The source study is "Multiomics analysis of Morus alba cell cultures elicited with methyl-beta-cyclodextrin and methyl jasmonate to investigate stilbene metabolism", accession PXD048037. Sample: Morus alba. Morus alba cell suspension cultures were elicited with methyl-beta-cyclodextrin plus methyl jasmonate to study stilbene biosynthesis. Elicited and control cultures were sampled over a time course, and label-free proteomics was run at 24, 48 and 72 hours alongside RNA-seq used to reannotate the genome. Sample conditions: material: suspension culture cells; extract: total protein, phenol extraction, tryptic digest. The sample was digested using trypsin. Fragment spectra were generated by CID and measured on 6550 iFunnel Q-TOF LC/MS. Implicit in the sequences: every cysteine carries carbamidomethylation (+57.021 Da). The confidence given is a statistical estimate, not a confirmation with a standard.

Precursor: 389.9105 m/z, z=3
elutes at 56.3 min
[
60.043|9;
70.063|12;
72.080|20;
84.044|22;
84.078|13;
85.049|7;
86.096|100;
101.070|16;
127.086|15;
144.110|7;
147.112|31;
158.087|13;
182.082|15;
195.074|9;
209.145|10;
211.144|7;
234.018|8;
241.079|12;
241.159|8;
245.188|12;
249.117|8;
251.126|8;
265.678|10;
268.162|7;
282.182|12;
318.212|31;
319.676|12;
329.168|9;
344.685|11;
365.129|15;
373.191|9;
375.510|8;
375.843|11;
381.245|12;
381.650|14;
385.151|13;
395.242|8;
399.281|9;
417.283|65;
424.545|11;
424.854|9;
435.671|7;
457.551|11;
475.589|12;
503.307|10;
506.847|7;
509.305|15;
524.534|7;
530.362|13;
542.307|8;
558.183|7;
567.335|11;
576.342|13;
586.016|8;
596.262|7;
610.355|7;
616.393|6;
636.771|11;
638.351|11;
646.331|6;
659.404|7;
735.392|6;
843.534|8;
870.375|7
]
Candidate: IPAVQELVK(+43.01)K (fairly confident)
Mods: carbamylation on K9
Theoretical neutral mass: 1166.7023 Da
Bond coverage: 8 of 9
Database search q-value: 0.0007
Stretches of unproven order: I1-P2
Ions assigned: imm P 70.06 | imm V 72.08 | imm E-H2O 84.04 | imm L/I 86.10 | imm Q 101.07 | y1+ 147.11 | y3++ 209.15 | b2+ 211.14 | internal PAV 268.16 | b3+ 282.18 | y2+ 318.21 | b4+ 381.25 | y3+ 417.28 | b5+ 509.31 | y4+ 530.36 | a6+ 610.36 | b6+ 638.35 | y5+ 659.40